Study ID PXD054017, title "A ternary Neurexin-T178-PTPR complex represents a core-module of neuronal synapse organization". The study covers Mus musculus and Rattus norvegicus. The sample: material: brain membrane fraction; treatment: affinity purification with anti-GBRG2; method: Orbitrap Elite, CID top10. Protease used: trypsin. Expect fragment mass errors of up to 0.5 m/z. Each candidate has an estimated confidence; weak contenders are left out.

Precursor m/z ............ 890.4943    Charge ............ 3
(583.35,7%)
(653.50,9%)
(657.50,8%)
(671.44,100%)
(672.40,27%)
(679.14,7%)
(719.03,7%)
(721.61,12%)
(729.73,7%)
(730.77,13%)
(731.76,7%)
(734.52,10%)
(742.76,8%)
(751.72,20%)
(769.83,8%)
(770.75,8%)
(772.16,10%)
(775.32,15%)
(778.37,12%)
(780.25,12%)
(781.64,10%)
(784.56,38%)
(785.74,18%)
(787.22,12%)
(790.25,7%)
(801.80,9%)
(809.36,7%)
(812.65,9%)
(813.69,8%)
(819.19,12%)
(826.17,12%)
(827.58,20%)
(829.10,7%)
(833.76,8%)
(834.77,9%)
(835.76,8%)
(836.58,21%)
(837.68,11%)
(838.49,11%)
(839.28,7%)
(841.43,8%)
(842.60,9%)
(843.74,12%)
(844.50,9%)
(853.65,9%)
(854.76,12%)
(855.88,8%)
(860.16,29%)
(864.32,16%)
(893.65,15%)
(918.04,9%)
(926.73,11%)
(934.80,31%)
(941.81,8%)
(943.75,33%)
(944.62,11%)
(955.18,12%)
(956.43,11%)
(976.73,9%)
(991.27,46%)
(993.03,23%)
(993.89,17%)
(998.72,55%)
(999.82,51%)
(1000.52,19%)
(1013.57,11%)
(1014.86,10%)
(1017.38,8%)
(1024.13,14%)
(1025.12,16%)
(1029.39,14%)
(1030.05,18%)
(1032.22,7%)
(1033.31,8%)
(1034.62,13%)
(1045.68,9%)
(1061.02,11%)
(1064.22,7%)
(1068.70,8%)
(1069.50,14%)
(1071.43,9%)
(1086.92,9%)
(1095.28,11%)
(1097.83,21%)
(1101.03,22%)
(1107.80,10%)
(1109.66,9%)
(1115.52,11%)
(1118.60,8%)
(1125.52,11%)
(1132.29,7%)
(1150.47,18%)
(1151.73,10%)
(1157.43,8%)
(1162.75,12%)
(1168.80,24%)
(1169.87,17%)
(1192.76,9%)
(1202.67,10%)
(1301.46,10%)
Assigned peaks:
  671.44 y7+
  784.56 y8+ +L
  998.72 y10+ +IT
  1097.83 y11+ +V
  1168.80 y12+ +A
  1150.47 y23++
  751.72 b15++
  787.22 b16++ +A
  836.58 b17++ +V
  943.75 b19++ +IT
  653.50 y7-H2O+
  1151.73 y12-NH3+
  785.74 y8+ M+1
  1169.87 y12+ M+1
Match: LSGIVSDQTNSKDGVAVITLPLGGSIK, probability 90%
Chemical formula: C116H201N31O40
Monoisotopic mass: 2668.4647 Da
Mass error: -1.4 ppm
Share of listed intensity explained: 27%
Bonds covered: 6 of 26
From protein: DmX-like protein 2 (Dmxl2, Q8BPN8)
Protein positions: 1198-1224
Species: Mus musculus
Residues whose order the peaks leave open: L1-I4, V5-V15, I18-T19, P21-K27